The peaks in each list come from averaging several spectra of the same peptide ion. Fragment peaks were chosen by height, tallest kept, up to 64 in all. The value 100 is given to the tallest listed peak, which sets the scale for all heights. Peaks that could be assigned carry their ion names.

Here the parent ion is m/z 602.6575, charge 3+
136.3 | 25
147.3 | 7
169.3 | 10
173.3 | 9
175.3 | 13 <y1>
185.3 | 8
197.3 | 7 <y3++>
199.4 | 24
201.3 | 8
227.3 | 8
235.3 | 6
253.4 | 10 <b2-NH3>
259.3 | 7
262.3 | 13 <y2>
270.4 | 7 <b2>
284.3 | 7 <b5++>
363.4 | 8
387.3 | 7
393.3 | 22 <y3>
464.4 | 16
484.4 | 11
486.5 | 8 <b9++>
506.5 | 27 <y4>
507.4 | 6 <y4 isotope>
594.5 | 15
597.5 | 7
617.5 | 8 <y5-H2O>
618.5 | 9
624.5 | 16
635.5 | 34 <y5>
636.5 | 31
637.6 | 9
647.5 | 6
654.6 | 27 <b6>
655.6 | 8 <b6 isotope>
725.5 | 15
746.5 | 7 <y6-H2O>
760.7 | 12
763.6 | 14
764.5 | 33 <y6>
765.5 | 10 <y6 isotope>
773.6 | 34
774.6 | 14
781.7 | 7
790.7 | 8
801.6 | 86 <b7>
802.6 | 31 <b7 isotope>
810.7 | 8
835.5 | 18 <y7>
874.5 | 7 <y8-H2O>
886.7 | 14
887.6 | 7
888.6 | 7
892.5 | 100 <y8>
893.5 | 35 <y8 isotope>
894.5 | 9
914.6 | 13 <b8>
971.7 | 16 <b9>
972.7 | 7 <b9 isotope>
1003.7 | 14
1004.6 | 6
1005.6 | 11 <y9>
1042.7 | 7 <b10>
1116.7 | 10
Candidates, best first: {"IRPSLSFIGAEEIMSR": 0.99}
Formula: C79H132N22O24S | Monoisotopic mass: 1804.9506 Da | Explained intensity: 58% | Order not fixed by the main ion series: I1-R2, P3-L5

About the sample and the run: Biological source: Zea mays. Fragmentation type: HCD. The fragment scans are low resolution (about ±0.5 m/z).